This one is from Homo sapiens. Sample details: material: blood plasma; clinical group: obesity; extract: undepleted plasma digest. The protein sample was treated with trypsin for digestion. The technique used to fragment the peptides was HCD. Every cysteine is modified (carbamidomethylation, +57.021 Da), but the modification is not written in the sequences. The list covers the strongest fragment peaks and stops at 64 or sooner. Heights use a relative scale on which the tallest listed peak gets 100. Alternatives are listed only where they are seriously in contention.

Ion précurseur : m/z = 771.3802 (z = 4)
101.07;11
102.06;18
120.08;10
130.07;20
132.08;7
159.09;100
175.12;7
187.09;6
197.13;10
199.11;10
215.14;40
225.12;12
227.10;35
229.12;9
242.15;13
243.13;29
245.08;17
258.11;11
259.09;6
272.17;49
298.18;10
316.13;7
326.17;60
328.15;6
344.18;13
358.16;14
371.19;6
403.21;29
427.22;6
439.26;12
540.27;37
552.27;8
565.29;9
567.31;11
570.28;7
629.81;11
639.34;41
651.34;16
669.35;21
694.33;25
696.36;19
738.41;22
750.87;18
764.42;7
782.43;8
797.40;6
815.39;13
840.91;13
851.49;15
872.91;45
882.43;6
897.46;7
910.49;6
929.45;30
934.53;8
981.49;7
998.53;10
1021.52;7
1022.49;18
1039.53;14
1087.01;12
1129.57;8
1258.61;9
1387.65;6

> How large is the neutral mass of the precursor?
Multiplying (m/z − 1.00728) by 4 gives a neutral mass of 3081.492 Da.

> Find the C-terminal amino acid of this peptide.
The residue is arginine (R).

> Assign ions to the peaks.
imm. Q at 101.07 | a1 at 102.06 | imm. W at 159.09 | y1 at 175.12 | TP internal at 199.11 | a2 at 215.14 | b2-H2O at 225.12 | PE internal at 227.10 | EV internal at 229.12 | LQ internal at 242.15 | b2 at 243.13 | DE internal at 245.08 | QE internal at 258.11 | EE internal at 259.09 | y2 at 272.17 | EW internal at 316.13 | b3-H2O at 326.17 | TPE internal at 328.15 | b3 at 344.18 | LDE internal at 358.16 | LQE internal at 371.19 | y3 at 403.21 | TPEV internal at 427.22 | PEVL internal at 439.26 | y4 at 540.27 | b5-H2O at 552.27 | y9²⁺ at 565.29 | PEVLQ internal at 567.31 | b5 at 570.28 | y10²⁺ at 629.81 | y5 at 639.34 | b6-H2O at 651.34 | b6 at 669.35 | y11²⁺ at 694.33 | PEVLQE internal at 696.36 | y6 at 738.41 | y12²⁺ at 750.87 | b7-H2O at 764.42 | b7 at 782.43 | y13²⁺ at 815.39 | y14-CH4SO²⁺ at 840.91 | y7 at 851.49 | y14²⁺ at 872.91 | y15-CH4SO²⁺ at 897.46 | b8 at 910.49 | y15²⁺ at 929.45 | y8-CH4SO at 934.53 | y8 at 998.53 | b9-H2O at 1021.52 | y16²⁺ at 1022.49 | b9 at 1039.53 | y17²⁺ at 1087.01 | y9 at 1129.57 | y10 at 1258.61 | y11 at 1387.65

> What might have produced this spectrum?
ELTPEVLQEWLDELEEMM(+15.99)LVVHMPR, probability 0.95